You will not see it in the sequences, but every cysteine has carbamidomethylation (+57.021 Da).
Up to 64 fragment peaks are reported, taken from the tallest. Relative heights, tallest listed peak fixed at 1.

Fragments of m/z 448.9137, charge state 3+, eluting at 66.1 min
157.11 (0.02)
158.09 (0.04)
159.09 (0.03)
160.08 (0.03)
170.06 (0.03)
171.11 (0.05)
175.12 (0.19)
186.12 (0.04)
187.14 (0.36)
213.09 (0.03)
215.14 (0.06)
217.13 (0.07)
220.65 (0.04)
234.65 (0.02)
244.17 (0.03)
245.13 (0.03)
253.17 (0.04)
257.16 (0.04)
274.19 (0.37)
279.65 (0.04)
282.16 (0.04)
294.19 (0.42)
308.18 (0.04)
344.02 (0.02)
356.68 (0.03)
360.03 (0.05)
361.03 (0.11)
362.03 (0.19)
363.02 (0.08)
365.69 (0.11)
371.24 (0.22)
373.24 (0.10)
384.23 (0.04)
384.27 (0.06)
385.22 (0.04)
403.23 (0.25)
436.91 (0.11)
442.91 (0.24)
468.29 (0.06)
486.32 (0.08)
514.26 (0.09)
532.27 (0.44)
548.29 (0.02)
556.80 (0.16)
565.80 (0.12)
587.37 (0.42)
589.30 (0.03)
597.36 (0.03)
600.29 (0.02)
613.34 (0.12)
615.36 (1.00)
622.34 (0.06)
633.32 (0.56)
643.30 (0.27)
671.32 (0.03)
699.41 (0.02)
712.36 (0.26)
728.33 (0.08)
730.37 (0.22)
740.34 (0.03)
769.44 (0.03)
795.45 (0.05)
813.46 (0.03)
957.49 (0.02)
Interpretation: TLRPFPTEEVR
Probability correct: 99%
PTMs: none
Formula: C60H97N17O18
Calculated monoisotopic mass: 1343.7197 Da
Error: -0.4 ppm
Explained intensity: 73%
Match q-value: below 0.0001
From protein: Ferredoxin oxidoreductase alpha subunit (forA1, O67254)
Measured neutral mass: 1343.719 Da
Order not fixed by the main ion series: none
Explained peaks:
157.11	y1-H2O
158.09	y1-NH3
175.12	y1
186.12	b3^2
187.14	a2
215.14	b2
217.13	internal-PF-CO
234.65	b4^2
245.13	internal-PF
257.16	y2-NH3
274.19	y2
308.18	b5^2
356.68	y6-H2O^2
365.69	y6^2
371.24	b3
385.22	y3-H2O
403.23	y3
442.91	p-H2O^3
468.29	b4
514.26	y4-H2O
532.27	y4
556.80	y9-H2O^2
565.80	y9^2
587.37	a5
597.36	b5-H2O
613.34	y10-H2O^2
615.36	b5
622.34	y10^2
633.32	y5
712.36	y6-H2O
730.37	y6
795.45	b7-H2O
813.46	b7

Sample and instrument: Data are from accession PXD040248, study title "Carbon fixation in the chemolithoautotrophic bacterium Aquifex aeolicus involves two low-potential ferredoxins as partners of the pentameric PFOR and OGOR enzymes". The analysed material came from Aquifex aeolicus. Experimental condition: strain: VF5; material: cells; medium: SME mineral medium with H2/CO2 and thiosulfate; time: late exponential phase; extract: soluble fraction. Proteolysis was carried out with trypsin. The fragmentation method was HCD, and the measurements were made on Q Exactive.